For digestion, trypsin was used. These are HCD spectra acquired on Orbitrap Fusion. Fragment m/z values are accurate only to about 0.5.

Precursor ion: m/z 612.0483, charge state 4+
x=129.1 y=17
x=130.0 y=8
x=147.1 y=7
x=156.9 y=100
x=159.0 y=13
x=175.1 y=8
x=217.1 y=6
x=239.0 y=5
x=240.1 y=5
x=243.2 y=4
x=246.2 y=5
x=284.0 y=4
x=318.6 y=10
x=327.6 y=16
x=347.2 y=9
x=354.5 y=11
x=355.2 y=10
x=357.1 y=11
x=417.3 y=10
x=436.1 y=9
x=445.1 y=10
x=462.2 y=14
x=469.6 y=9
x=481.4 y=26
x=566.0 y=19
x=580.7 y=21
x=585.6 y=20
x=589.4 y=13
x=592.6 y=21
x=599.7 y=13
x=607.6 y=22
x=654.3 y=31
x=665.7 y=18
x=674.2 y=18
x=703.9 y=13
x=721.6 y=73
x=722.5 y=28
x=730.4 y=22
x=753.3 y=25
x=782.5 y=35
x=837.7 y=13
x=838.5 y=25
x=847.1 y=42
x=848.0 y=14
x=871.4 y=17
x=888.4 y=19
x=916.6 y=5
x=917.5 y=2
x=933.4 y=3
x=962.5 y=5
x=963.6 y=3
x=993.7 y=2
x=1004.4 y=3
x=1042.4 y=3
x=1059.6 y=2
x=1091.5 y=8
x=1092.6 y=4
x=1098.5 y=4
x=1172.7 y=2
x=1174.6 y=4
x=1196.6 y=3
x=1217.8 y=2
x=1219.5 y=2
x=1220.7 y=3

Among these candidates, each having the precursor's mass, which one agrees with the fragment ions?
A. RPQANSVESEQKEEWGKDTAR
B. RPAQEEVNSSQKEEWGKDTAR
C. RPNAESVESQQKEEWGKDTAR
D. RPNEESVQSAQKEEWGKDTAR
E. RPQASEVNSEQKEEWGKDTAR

Option A. b and y ions with a match: 17 for A, 11 for B, 12 for C, 14 for D and 14 for E.

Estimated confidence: 0.99
Assigned peaks: 129.1 (a1+); 156.9 (y1-H2O+); 159.0 (immonium W); 175.1 (y1+); 246.2 (y2+); 284.0 (b5++); 327.6 (b6++); 347.2 (y3+); 417.3 (y7++); 436.1 (b4-NH3+); 445.1 (y4-NH3+); 462.2 (y4+); 607.6 (parent-H2O++++); 654.3 (b6+); 674.2 (y11++); 753.3 (b7+); 782.5 (y13++); 847.1 (y14++); 962.5 (y8+); 963.6 (y8+ M+1); 1091.5 (y9+); 1092.6 (y9+ M+1); 1098.5 (b10+); 1219.5 (y10+)